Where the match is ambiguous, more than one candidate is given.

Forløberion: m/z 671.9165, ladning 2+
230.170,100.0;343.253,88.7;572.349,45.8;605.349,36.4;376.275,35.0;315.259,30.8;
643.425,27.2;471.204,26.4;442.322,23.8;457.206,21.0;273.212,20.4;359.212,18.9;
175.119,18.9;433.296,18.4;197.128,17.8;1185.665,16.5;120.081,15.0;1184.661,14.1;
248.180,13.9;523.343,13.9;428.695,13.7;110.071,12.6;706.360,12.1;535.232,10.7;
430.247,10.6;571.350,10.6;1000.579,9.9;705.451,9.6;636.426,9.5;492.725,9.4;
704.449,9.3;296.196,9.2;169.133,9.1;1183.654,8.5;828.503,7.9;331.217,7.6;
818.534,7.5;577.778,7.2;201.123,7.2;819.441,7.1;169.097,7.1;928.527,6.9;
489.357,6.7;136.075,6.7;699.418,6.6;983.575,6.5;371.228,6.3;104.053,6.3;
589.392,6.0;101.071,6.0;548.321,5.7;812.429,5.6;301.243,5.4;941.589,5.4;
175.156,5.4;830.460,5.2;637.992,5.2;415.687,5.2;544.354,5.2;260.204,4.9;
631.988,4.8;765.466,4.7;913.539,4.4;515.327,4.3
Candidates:
  [+229.1629]-ISLVGELVQR - 99%
Modified residues: a TMT 6/10/11-plex tag on the N-terminus
Calculated mass: 1341.8183 Da
Precursor error: +0.1 ppm
Protein: DNA-directed RNA polymerase subunit alpha (rpoA, A0A6P1ZEJ3)
Species: Oceanidesulfovibrio marinus
Observed mass: 1341.818 Da
Peptide ends: one end was not made by the enzyme
Ions assigned: imm Q = 101.071, y1 = 175.119, intact tag = 230.170, a1 = 315.259, b1 = 343.253, y4 = 515.327, b6 = 828.503, y8 = 913.539, b7 = 941.589, y9 = 1000.579

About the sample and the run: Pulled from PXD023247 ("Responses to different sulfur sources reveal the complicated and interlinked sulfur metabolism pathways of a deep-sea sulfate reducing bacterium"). Organism of origin: Oceanidesulfovibrio marinus. Experimental condition: run type: fraction series; strain: CS1; material: cells. Proteins were subjected to digestion with trypsin. Instrument used: Q Exactive Plus. Fragmentation used: HCD.